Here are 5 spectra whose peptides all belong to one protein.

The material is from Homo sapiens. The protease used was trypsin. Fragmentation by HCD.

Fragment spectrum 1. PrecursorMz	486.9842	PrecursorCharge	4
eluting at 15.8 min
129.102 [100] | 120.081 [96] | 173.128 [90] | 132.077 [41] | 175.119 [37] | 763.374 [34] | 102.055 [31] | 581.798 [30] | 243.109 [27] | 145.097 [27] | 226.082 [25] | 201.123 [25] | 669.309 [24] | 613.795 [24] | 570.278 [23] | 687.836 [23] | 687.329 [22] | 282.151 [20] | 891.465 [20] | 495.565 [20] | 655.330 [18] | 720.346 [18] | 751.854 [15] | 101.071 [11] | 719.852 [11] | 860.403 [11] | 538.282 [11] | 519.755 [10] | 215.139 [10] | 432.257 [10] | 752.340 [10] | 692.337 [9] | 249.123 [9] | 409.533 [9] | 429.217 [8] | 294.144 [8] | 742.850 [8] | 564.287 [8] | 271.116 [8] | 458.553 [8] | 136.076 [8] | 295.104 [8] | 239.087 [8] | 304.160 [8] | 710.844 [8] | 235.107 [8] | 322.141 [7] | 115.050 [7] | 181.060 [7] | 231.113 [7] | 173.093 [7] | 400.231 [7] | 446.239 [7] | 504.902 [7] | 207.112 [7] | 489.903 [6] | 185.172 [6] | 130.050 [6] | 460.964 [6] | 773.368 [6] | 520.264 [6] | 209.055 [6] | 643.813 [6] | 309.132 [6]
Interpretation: NQSLEFSTM[Oxidation]KAEMKER (firm, 99%)
Peak assignments:
immonium F: 120.08
y1: 175.12
y6: 763.37
immonium E: 102.06
y10-CH4SO²⁺: 581.80
b2: 243.11
b2-NH3: 226.08
y10²⁺: 613.80
y9²⁺: 570.28
y11²⁺ M+1: 687.84
y11²⁺: 687.33
y4²⁺: 282.15
y7: 891.47
y11-CH4SO²⁺: 655.33
y12²⁺: 751.85
immonium Q: 101.07
y12-CH4SO²⁺: 719.85
y9-CH4SO²⁺: 538.28
y8²⁺: 519.76
y3: 432.26
y5: 692.34
y10³⁺: 409.53
y12-H2O²⁺: 742.85
y11³⁺: 458.55
y2: 304.16
y7²⁺: 446.24

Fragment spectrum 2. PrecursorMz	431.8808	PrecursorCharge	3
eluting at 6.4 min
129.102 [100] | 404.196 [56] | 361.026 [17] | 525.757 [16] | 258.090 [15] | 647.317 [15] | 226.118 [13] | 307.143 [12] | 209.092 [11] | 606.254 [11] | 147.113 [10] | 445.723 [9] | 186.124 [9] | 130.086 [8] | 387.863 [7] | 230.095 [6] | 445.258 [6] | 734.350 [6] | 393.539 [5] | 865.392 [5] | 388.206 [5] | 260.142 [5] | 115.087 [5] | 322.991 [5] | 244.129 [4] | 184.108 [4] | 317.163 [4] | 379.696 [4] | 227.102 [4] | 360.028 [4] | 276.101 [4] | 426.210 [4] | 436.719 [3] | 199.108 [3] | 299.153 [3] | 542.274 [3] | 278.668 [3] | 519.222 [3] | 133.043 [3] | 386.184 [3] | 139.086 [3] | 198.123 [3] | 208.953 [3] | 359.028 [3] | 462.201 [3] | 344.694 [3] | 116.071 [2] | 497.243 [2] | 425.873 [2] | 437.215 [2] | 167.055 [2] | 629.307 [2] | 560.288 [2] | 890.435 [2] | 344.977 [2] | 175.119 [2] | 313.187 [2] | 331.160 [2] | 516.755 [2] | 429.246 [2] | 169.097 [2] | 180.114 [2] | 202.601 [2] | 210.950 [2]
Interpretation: DKGKMKSDPC[Carbamidomethyl]K (firm, 99%)
Peak assignments:
y1-H2O: 129.10
y3: 404.20
y9²⁺: 525.76
int. PC[Carbamidomethyl]: 258.09
prec²⁺: 647.32
b2-H2O: 226.12
y2: 307.14
y5: 606.25
y1: 147.11
b8²⁺: 445.72
int. KG: 186.12
y1-NH3: 130.09
int. PC[Carbamidomethyl]-CO: 230.10
int. KGKM: 445.26
y6: 734.35
y10³⁺: 393.54
y7: 865.39
b7²⁺: 388.21
int. KM: 260.14
b2: 244.13
int. GKM: 317.16
b7-NH3²⁺: 379.70
b2-NH3: 227.10
prec-NH3³⁺: 426.21
b8-H2O²⁺: 436.72
b5-H2O: 542.27
y4: 519.22
immonium C(cam): 133.04
y3-H2O: 386.18
int. MKSD: 462.20
b6²⁺: 344.69
y8²⁺: 497.24
prec-H2O³⁺: 425.87
b8-NH3²⁺: 437.22
b5: 560.29
b8: 890.44
int. KSD: 331.16
y9-H2O²⁺: 516.76
b4: 429.25
y3²⁺: 202.60

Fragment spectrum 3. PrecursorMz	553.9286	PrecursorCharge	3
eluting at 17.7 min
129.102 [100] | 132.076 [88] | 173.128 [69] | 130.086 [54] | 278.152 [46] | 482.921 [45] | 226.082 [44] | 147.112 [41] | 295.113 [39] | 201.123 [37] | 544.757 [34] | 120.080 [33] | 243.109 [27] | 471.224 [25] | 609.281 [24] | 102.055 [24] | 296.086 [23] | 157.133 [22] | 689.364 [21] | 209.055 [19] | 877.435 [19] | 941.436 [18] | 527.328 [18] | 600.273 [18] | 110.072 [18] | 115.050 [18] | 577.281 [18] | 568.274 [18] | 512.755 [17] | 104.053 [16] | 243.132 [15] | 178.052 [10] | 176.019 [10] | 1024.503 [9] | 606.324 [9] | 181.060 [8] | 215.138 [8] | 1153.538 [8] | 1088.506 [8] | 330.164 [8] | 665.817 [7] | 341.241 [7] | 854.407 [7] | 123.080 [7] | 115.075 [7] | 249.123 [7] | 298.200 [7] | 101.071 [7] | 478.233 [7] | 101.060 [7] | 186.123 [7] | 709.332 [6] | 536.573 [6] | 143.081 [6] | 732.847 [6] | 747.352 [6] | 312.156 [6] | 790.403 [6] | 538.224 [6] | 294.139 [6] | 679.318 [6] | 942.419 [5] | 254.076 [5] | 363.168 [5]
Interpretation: NQSLEFSTM[Oxidation]KAEMK (firm, 99%)
Peak assignments:
y1-H2O: 129.10
y1-NH3: 130.09
y2: 278.15
b2-NH3: 226.08
y1: 147.11
y9²⁺: 544.76
immonium F: 120.08
b2: 243.11
y8²⁺: 471.22
y10²⁺: 609.28
immonium E: 102.06
y6-CH4SO: 689.36
y8: 941.44
y10-H2O²⁺: 600.27
y10-CH4SO²⁺: 577.28
y9-CH4SO²⁺: 512.76
immonium M: 104.05
y9-CH4SO: 1024.50
y5: 606.32
y9: 1088.51
int. SLE: 330.16
y11²⁺: 665.82
y7: 854.41
immonium Q: 101.07
y4: 478.23
y12²⁺: 709.33
int. SLE-H2O: 312.16

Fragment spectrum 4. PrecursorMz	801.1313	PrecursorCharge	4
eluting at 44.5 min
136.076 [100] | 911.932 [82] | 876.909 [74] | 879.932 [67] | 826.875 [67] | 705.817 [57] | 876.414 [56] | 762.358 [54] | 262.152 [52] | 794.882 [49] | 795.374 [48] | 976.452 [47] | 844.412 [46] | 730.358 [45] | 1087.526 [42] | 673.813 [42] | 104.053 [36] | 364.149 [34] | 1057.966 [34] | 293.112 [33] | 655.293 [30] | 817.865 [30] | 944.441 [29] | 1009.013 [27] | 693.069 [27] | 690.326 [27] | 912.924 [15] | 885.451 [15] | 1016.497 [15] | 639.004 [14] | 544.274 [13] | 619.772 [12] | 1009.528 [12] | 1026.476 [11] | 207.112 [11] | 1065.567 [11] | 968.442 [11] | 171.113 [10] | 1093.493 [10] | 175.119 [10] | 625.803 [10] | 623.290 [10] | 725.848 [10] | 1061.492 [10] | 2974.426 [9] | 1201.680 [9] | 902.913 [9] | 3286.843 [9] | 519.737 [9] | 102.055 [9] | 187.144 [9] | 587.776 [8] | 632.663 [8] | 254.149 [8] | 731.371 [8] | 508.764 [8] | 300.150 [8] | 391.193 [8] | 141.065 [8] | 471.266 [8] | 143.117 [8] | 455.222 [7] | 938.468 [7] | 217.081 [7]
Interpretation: TPASKIASEMAYEAVELTAAEM[Oxidation]RGTGEESR (firm, 99%)
Peak assignments:
immonium Y: 136.08
y17²⁺: 911.93
y16²⁺ M+1: 876.91
y17-CH4SO²⁺: 879.93
y15²⁺: 826.88
y13²⁺: 705.82
y16²⁺: 876.41
y14²⁺: 762.36
y2: 262.15
y15-CH4SO²⁺: 794.88
y18²⁺: 976.45
y16-CH4SO²⁺: 844.41
y14-CH4SO²⁺: 730.36
b11: 1087.53
y13-CH4SO²⁺: 673.81
immonium M: 104.05
int. AYE: 364.15
y19²⁺: 1057.97
int. YE: 293.11
y12²⁺: 655.29
y15-H2O²⁺: 817.87
b20-H2O²⁺: 1009.01
b13²⁺: 690.33
b9: 885.45
b10: 1016.50
b11²⁺: 544.27
y11²⁺: 619.77
a2: 171.11
y20²⁺: 1093.49
y1: 175.12
b12²⁺: 625.80
y12-CH4SO²⁺: 623.29
b14²⁺: 725.85
y17-H2O²⁺: 902.91
y9²⁺: 519.74
immonium E: 102.06
y11-CH4SO²⁺: 587.78
b10²⁺: 508.76
y3: 391.19
b18-NH3²⁺: 938.47
int. SE: 217.08

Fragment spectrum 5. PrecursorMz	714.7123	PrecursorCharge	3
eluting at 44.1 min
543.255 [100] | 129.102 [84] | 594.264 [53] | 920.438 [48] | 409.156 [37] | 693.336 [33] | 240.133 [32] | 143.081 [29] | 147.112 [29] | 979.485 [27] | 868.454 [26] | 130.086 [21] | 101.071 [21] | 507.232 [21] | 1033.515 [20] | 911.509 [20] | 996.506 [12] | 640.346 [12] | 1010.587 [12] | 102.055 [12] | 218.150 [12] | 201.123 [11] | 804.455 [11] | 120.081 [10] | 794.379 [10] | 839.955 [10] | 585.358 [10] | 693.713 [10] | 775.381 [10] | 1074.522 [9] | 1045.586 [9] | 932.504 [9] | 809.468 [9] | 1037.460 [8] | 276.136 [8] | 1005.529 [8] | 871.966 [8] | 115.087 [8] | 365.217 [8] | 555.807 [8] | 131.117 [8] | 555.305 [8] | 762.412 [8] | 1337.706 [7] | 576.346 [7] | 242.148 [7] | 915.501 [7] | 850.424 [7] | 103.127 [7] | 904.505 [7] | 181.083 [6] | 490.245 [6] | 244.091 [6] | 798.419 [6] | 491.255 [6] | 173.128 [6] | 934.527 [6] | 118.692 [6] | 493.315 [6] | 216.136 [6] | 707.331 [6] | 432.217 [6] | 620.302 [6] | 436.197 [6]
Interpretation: AAEKGYSVGGLLQEVM[Oxidation]KFAK (firm, 99%)
Peak assignments:
y1-H2O: 129.10
b10: 920.44
b2: 143.08
y1: 147.11
y8-NH3: 979.49
y7: 868.45
y1-NH3: 130.09
immonium Q: 101.07
b11: 1033.52
y8: 996.51
y5: 640.35
immonium E: 102.06
y2: 218.15
y2-NH3: 201.12
y7-CH4SO: 804.46
immonium F: 120.08
y16-CH4SO²⁺: 839.96
a11: 1005.53
y16²⁺: 871.97
a2: 115.09
y3: 365.22
y9²⁺ M+1: 555.81
y9²⁺: 555.31
y5-CH4SO: 576.35
y8-NH3²⁺: 490.25
y4: 493.32
b7: 707.33
b9²⁺: 432.22
b6: 620.30

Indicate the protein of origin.
A-kinase anchor protein 4 (AKAP4, Q5JQC9).

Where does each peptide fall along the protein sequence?
TPASKIASEMAYEAVELTAAEMRGTGEESR (265-294), NQSLEFSTMKAEMK (462-475), NQSLEFSTMKAEMKER (462-477), DKGKMKSDPCK (478-488), AAEKGYSVGGLLQEVMKFAK (811-830).

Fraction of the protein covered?
Sequence coverage is 9% (77 of 854 residues).